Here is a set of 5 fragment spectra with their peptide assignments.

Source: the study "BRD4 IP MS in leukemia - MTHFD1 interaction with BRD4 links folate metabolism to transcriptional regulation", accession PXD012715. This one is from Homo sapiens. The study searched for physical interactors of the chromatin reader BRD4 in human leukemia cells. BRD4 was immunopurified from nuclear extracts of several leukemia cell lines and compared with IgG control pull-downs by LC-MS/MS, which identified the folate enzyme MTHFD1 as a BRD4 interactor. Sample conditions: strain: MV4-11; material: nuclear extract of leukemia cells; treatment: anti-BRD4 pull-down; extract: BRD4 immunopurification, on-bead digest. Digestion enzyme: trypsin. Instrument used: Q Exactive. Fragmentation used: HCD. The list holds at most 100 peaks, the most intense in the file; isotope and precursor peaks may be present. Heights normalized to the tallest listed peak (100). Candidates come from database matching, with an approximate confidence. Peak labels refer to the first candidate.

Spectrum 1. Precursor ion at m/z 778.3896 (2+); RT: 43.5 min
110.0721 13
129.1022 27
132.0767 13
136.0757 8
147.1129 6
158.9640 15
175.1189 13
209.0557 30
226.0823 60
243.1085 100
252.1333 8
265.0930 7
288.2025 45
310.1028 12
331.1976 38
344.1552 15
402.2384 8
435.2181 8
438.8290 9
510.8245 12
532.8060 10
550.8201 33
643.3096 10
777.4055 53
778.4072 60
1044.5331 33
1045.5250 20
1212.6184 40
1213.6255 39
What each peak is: b2 243.1085 | b2-NH3 226.0823 | y13 1212.6184 | y13 isotope 1213.6255 | y3 331.1976 | y11 1044.5331 | y1-H2O 129.1022 | b3 344.1552 | y4 402.2384 | y1 147.1129
Possible peptides:
1. NQTPAPSAAQTSAPSK	90%
PTMs: none
Theoretical neutral mass: 1554.7638 Da
Precursor mass error: +0.5 ppm

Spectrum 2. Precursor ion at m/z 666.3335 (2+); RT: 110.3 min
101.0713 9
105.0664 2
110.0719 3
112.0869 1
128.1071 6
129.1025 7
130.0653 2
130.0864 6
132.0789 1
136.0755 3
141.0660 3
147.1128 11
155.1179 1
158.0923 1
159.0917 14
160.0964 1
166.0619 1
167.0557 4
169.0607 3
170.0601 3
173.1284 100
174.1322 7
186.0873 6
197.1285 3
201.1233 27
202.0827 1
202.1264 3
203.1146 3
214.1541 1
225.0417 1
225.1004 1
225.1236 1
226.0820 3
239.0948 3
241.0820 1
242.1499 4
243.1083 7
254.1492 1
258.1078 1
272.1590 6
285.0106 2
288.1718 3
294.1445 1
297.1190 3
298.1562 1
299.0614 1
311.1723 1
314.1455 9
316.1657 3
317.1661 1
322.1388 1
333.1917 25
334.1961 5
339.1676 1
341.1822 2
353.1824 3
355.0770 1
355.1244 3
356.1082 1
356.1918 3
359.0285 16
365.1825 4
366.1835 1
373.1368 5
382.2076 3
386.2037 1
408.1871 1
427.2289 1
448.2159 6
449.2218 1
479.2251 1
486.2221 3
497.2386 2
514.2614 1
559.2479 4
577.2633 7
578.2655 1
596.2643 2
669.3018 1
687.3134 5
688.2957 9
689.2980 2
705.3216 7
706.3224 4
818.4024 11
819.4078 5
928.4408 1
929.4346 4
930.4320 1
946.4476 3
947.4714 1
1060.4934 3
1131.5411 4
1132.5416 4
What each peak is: a2 173.1284 | b2 201.1233 | y2 333.1917 | W immonium 159.0917 | y6 818.4024 | y1 147.1128 | Q immonium 101.0713 | y5-NH3 688.2957 | int. ANQ 314.1455 | int. NQ 243.1083 | y1-H2O 129.1025 | y5 705.3216 | y4 577.2633 | a2 isotope 174.1322 | y3 448.2159 | y1-NH3 130.0864 | int. AN 186.0873 | b3 272.1590 | y5-H2O 687.3134 | y2 isotope 334.1961 | y6 isotope 819.4078 | int. QED 373.1368 | y9 1131.5411 | y9 isotope 1132.5416 | int. QI 242.1499 | y4-H2O 559.2479 | y5 isotope 706.3224 | y7-NH3 929.4346 | y2-NH3 316.1657 | b2 isotope 202.1264 | int. QED-H2O 355.1244 | int. NQI 356.1918 | int. IQED 486.2221 | y8 1060.4934 | y7 946.4476 | y5-NH3 isotope 689.2980 | b5-NH3 497.2386 | y4 isotope 578.2655 | int. IANQ 427.2289 | y3 isotope 449.2218 | int. QE 258.1078 | b3-H2O 254.1492 | b4 386.2037 | W immonium isotope 160.0964 | int. AN-CO 158.0923 | y7-NH3 isotope 930.4320 | b5 514.2614 | y7-H2O 928.4408 | y2-NH3 isotope 317.1661 | int. QI-CO 214.1541
Possible peptides:
1. SIANQIQEDWK	99%
PTMs: none
Theoretical neutral mass: 1330.6517 Da
Precursor mass error: +0.5 ppm

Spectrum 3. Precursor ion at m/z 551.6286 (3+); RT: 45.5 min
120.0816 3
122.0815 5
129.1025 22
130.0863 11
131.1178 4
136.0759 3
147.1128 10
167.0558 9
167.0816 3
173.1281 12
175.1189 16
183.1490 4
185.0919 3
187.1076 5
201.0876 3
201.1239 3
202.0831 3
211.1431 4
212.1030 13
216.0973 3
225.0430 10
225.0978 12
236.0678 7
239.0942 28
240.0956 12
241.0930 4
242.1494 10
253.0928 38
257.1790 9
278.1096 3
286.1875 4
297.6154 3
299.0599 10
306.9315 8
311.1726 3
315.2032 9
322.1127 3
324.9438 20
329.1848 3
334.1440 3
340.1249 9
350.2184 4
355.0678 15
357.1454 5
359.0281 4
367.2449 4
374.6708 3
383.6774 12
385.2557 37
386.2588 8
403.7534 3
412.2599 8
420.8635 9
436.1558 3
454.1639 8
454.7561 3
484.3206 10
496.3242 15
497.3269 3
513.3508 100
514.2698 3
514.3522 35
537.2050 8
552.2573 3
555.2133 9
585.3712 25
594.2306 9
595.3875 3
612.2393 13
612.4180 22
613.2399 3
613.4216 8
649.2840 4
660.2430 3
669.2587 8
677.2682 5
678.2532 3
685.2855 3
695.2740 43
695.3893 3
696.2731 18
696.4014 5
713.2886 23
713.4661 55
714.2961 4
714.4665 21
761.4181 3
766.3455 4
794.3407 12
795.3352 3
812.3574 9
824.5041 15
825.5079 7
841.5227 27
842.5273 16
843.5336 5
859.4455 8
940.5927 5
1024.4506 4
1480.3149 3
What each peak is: y4 513.3508 | y6 713.4661 | b7-H2O 695.2740 | b2 253.0928 | y4 isotope 514.3522 | y7 841.5227 | b7 713.2886 | y1-H2O 129.1025 | y5 612.4180 | y6 isotope 714.4665 | b7-H2O isotope 696.2731 | y7 isotope 842.5273 | y4-NH3 496.3242 | y7-NH3 824.5041 | b6 612.2393 | int. TV-CO 173.1281 | a2 225.0978 | b8-H2O 794.3407 | y1-NH3 130.0863 | y1 147.1128 | b8 812.3574 | b3 340.1249 | b5 555.2133 | y4(2+) 257.1790 | b6-H2O 594.2306 | b5-H2O 537.2050 | b4 454.1639 | y5 isotope 613.4216 | y7-H2O(2+) 412.2599 | y7-NH3 isotope 825.5079 | y8 940.5927 | y7 2nd isotope 843.5336 | b7(2+) 357.1454 | y2-NH3 286.1875 | int. PL 211.1431 | b7 isotope 714.2961 | int. PLR 367.2449 | int. PL-CO 183.1490 | b6 isotope 613.2399 | b3-H2O 322.1127 | b4-H2O 436.1558 | a7 685.2855 | y5-NH3 595.3875 | b6-H2O(2+) 297.6154 | b5(2+) 278.1096 | int. SN 202.0831 | y4-NH3 isotope 497.3269 | int. NT 216.0973 | int. TV 201.1239
Possible peptides:
1. DHSNTGTVQTVPLRK	99%
PTMs: none
Theoretical neutral mass: 1651.8642 Da
Precursor mass error: -0.1 ppm

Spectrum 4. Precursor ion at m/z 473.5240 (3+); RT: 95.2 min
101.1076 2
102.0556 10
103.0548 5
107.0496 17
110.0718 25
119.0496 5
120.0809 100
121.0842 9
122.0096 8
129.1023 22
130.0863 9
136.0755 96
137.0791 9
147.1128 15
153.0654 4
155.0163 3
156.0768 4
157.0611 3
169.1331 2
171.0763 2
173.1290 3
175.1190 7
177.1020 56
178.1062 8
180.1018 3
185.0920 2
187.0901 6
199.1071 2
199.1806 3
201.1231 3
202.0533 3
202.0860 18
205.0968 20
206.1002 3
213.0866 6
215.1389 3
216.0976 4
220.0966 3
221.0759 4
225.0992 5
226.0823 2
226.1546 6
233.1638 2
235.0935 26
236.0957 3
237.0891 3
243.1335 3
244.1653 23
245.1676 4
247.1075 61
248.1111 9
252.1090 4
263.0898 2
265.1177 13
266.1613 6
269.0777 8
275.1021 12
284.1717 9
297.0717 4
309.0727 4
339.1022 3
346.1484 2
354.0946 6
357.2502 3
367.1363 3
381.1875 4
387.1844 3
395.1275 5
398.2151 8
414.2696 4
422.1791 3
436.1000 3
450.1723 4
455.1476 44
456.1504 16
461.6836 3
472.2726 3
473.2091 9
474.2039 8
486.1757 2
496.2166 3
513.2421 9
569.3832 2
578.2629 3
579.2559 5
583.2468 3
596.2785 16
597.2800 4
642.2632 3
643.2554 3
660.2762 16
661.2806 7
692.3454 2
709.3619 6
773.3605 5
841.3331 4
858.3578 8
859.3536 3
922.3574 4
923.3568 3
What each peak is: F immonium 120.0809 | Y immonium 136.0755 | H immonium 110.0718 | y1-H2O 129.1023 | y5-CH4SO 596.2785 | y5 660.2762 | y1 147.1128 | a2 265.1177 | b2-H2O 275.1021 | a1 102.0556 | Y immonium isotope 137.0791 | y1-NH3 130.0863 | y2 284.1717 | F immonium isotope 121.0842 | y4 513.2421 | y7-CH4SO 858.3578 | y3 398.2151 | y5 isotope 661.2806 | y6-CH4SO 709.3619 | int. GFC[+45.9877] 354.0946 | y2-H2O 266.1613 | y6 773.3605 | y3-NH3 381.1875 | y5-CH4SO isotope 597.2800 | y7 922.3574 | int. DNH 367.1363 | y5-NH3 643.2554 | y4-NH3 496.2166 | y7-CH4SO isotope 859.3536 | y7(2+) 461.6836 | y6(2+) 387.1844 | y7 isotope 923.3568 | y5-H2O 642.2632 | K immonium 101.1076
Possible peptides:
1. EYGFC[+45.9877]IM[+15.9949]DNHK	99%
PTMs: methylthio (MMTS) blocking on C5 and oxidation on M7
Theoretical neutral mass: 1417.5465 Da
Precursor mass error: +2.6 ppm

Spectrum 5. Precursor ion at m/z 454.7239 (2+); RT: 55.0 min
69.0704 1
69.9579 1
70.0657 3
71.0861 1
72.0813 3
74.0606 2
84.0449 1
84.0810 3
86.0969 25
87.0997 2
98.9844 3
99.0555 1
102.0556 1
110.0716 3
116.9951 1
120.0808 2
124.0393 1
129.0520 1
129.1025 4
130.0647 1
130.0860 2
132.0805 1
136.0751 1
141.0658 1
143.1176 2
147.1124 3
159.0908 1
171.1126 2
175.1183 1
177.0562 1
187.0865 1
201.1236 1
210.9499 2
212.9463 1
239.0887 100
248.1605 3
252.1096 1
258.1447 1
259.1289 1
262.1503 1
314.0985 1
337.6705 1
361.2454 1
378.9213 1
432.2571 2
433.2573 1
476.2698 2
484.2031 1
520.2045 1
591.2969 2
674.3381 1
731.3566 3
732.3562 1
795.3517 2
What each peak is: L/I immonium 86.0969 | y1-H2O 129.1025 | K-NH3 immonium 84.0810 | y7-CH4SO 731.3566 | y1 147.1124 | y2 248.1605 | b2 171.1126 | y1-NH3 130.0860 | a2 143.1176 | T immonium 74.0606 | y5 591.2969 | L/I immonium isotope 87.0997 | y7 795.3517 | y4 476.2698 | y3 361.2454 | y7-CH4SO isotope 732.3562 | y6-CH4SO 674.3381 | b5-CH4SO 484.2031
Possible peptides:
1. LGM[+15.9949]DDLTK	99%
PTMs: oxidation on M3
Theoretical neutral mass: 907.4321 Da
Precursor mass error: +1.3 ppm